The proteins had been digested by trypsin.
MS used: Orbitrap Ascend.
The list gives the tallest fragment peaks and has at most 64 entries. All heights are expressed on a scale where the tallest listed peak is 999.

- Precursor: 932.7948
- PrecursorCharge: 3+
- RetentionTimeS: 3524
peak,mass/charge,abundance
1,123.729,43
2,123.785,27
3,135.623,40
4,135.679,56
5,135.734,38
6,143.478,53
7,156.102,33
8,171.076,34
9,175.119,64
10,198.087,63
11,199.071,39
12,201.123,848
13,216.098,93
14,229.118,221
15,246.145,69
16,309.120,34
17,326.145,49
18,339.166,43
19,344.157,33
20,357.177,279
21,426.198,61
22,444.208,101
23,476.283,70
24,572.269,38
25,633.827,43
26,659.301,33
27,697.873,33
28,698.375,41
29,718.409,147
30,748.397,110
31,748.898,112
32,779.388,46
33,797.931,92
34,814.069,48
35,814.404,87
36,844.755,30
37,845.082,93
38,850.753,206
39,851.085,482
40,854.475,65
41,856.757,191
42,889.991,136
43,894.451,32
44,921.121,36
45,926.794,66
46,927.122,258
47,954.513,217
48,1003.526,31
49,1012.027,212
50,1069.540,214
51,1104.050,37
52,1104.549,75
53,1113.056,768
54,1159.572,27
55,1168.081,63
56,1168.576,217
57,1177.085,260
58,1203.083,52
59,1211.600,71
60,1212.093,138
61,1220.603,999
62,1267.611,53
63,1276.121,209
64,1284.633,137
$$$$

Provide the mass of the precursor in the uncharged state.
It comes to 2795.363 Da, via (m/z − 1.00728) × 3.

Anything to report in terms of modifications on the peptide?
None.

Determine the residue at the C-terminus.
The residue is arginine (R).

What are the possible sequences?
{"DIQSQSDDEALVTKYRNDLESLTR": 0.99}

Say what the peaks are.
175.12 y1, 198.09 int QS-H2O, 201.12 a2, 216.10 int QS, 229.12 b2, 326.15 int QSQ-H2O, 339.17 b3-H2O, 344.16 int QSQ, 357.18 b3, 426.20 b4-H2O, 444.21 b4, 476.28 y4, 572.27 b5, 633.83 y10(2+), 659.30 b6, 697.87 y11(2+), 698.38 y11(2+)+i, 718.41 y6, 748.40 y12(2+), 748.90 y12(2+)+i, 797.93 y13(2+), 814.07 y21(3+), 814.40 y21(3+)+i, 854.48 y14(2+), 856.76 y22(3+), 889.99 y15(2+), 894.45 y23(3+), 926.79 prec-H2O(3+), 927.12 prec-NH3(3+), 954.51 y16(2+), 1012.03 y17(2+), 1069.54 y18(2+), 1104.05 y19-H2O(2+), 1104.55 y19-NH3(2+), 1113.06 y19(2+), 1168.08 y20-H2O(2+), 1168.58 y20-NH3(2+), 1177.09 y20(2+), 1211.60 y21-H2O(2+), 1212.09 y21-NH3(2+), 1220.60 y21(2+), 1276.12 y22-NH3(2+), 1284.63 y22(2+)